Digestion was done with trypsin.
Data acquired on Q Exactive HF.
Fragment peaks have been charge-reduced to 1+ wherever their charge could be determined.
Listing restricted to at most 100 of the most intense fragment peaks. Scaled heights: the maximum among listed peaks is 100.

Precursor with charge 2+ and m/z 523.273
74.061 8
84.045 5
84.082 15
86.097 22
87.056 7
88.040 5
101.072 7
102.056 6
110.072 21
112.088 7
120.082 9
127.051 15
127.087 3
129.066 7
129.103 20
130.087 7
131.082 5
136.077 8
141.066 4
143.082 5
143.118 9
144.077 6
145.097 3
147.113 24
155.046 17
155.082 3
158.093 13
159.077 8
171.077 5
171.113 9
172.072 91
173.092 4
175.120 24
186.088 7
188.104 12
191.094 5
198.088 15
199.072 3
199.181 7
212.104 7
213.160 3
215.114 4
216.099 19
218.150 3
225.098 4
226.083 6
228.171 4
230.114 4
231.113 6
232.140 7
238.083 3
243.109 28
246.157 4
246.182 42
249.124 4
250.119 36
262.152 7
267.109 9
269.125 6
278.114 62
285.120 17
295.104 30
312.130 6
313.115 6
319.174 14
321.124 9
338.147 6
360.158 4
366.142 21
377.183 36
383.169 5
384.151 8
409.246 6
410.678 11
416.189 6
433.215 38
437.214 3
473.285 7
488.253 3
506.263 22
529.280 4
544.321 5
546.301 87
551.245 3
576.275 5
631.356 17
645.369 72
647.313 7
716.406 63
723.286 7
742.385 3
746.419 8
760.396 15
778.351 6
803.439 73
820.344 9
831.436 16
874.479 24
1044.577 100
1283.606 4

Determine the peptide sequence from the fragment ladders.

Precursor neutral mass is 1044.531 Da (m/z 523.273, charge state 2+).

y ions in order from the C-terminus, measured from water plus a proton (19.018):
y1 175.120: +156.102 = R
y2 232.140: +57.020 = G
y3 319.174: +87.034 = S
y4 433.215: +114.041 = N
y5 546.301: +113.086 = L/I
y6 645.369: +99.068 = V
y7 716.406: +71.037 = A
y8 803.439: +87.033 = S
y9 874.479: +71.040 = A
Remaining mass between the last y ion and MH+: 171.06 = a gap that could be G + N

b series, read from the N-terminus, beginning at a proton (1.007):
b2 172.072: +171.065 = a gap that could be G + N
b3 243.109: +71.037 = A

These steps get as far as <gap 171.065>ASAVLNSGR, leaving the gaps open. Read L as L or I.

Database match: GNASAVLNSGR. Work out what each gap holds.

The gap of 171.065 is GN, calculated 171.064.
The whole peptide comes to 1044.531 Da, against 1044.531 measured.

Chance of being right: 0.99
Peak assignments: 172.072 is b2 | 546.301 is y5 | 803.439 is y8 | 645.369 is y6 | 716.406 is y7 | 433.215 is y4 | 243.109 is b3 | 874.479 is y9 | 175.120 is y1 | 86.097 is imm. L/I | 155.046 is b2-NH3 | 319.174 is y3 | 158.093 is y1-NH3 | 143.118 is AV-CO internal | 171.113 is AV internal | 159.077 is AS internal | 384.151 is b5-NH3 | 87.056 is imm. N | 212.104 is ASA-H2O internal | 186.088 is NA internal | 112.088 is imm. R-NH3 | 232.140 is y2 | 416.189 is y4-NH3 | 312.130 is b4-H2O | 313.115 is b4-NH3 | 144.077 is a2 | 226.083 is b3-NH3 | 131.082 is AS-CO internal | 383.169 is b5-H2O | 215.114 is a3 | 141.066 is AS-H2O internal | 230.114 is ASA internal | 225.098 is b3-H2O | 213.160 is VL internal